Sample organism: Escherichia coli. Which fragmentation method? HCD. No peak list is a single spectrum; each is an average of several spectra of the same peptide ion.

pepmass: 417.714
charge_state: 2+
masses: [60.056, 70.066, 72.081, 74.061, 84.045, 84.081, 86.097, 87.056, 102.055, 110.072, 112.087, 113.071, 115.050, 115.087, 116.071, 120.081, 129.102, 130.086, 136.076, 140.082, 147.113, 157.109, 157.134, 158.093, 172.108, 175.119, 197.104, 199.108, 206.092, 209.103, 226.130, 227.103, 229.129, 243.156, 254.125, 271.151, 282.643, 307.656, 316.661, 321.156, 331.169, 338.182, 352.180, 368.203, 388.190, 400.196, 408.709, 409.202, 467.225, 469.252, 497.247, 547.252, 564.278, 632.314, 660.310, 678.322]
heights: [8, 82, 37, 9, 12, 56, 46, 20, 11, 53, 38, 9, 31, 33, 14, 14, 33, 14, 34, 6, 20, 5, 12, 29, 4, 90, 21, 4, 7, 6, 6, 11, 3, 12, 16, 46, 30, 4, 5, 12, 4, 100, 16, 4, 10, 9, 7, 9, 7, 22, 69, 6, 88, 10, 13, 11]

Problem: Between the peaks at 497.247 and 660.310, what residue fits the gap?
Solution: Observed difference: 163.063. Matching residue: tyrosine (Y). Residue mass: 163.063.

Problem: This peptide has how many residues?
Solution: Peptide length = 7 residues.

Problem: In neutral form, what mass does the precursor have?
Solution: Using (m/z − 1.00728) × 2, the mass is 833.413 Da.

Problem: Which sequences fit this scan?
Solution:
  GGRPEYR: confident, 98%

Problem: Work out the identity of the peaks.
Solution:
70.07 Imm-P
84.05 Imm-E-H2O
87.06 a(2)
102.06 Imm-E
112.09 Imm-R-NH3
115.05 b(2)
136.08 Imm-Y
157.11 y(1)-H2O
158.09 y(1)-NH3
175.12 y(1)
199.11 internal PE-CO
227.10 internal PE
243.16 a(3)
254.13 b(3)-NH3
271.15 b(3)
282.64 y(4)++
321.16 y(2)-NH3
338.18 y(2)
352.18 y(5)-NH3++
368.20 b(4)
408.71 parent-H2O++
409.20 parent-NH3++
467.23 y(3)
469.25 a(5)
497.25 b(5)
547.25 y(4)-NH3
564.28 y(4)
632.31 a(6)
660.31 b(6)